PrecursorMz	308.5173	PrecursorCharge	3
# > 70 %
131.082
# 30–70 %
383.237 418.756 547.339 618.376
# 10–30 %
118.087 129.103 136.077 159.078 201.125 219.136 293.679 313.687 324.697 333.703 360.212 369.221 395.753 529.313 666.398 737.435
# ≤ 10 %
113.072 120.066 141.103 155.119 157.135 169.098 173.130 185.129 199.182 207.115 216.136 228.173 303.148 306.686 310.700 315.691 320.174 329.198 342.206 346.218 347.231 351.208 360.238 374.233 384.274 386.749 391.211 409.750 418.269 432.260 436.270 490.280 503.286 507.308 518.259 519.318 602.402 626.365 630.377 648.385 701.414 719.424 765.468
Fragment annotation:
y1 +V: 118.087
y2 +T: 219.136
y3 +K: 347.231
y5 +RV: 602.402
y6 +Y: 765.468
y6²⁺: 383.237
y7²⁺ +A: 418.756
b2 +SA: 159.078
y2-H2O: 201.125
y6-H2O²⁺: 374.233
y7-H2O²⁺: 409.750
a2: 131.082
internal-VK: 228.173
internal-YR: 320.174
internal-RVK: 384.274
internal-AYR: 391.211
internal-AYRV: 490.280
internal-YRVK: 547.339
imm Y: 136.077
Interpretation: SAYRVKTV (99%)
Modified residues: none
Elemental formula: C41H70N12O12
Precursor error: +7.0 ppm
From protein: Zinc finger MYM-type protein 6 (ZMYM6, O95789)
Protein's organism: Homo sapiens
Precursor neutral mass: 922.530 Da

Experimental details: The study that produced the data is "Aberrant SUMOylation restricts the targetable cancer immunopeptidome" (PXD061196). The sample was prepared from Homo sapiens. The sample: strain: Karpas-1106P; material: cells (cell line); health: primary mediastinal large B-cell lymphoma; extract: HLA class-I bound peptides (W6/32 immunopurification). These are peptides measured without any protease digest. The measurements used Q Exactive as the mass spectrometer and HCD for fragmentation.